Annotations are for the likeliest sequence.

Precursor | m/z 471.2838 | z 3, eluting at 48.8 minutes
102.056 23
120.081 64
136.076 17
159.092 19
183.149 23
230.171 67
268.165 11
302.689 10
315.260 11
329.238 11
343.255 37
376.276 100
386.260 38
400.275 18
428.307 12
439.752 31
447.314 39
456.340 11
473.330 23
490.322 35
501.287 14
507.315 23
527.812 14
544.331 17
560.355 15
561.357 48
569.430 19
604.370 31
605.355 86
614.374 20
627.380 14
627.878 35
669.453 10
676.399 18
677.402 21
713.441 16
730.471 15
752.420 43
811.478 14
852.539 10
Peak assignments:
| m/z | ion |
|---|---|
| 376.28 | y1 |
| 447.31 | y2 |
| 561.36 | y3 |
| 343.26 | b1 |
| 490.32 | b2 |
| 605.36 | b3 |
| 752.42 | b4 |
| 544.33 | y3-NH3 |
| 315.26 | a1 |
| 120.08 | immonium F |
| 230.17 | cleaved tag |
Candidate: [+229.1629]-LFDFVNAK[+229.1629]
Confidence: secure, 99%
Alternatives: none
Modified residues: a TMT 6/10/11-plex tag on the N-terminus and a TMT 6/10/11-plex tag on K8
Theoretical neutral mass: 1410.8277 Da
Precursor error: +1.3 ppm
Matched intensity: 51%
Cleavages seen: 7 of 7
From protein: FACT complex subunit SSRP1 (Ssrp1, Q04931)
Species: Rattus norvegicus
Measured neutral mass: 1410.830 Da
Residues whose order the peaks leave open: none

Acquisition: organism=Rattus norvegicus. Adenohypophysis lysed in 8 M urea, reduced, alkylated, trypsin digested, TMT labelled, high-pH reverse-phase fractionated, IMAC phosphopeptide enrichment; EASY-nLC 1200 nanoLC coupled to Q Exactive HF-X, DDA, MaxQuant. Sample conditions: material: adenohypophysis; multiplexed conditions: negative control and GnRH (gonadorelin) treated. Proteins were proteolysed with trypsin. The method of fragmentation was HCD.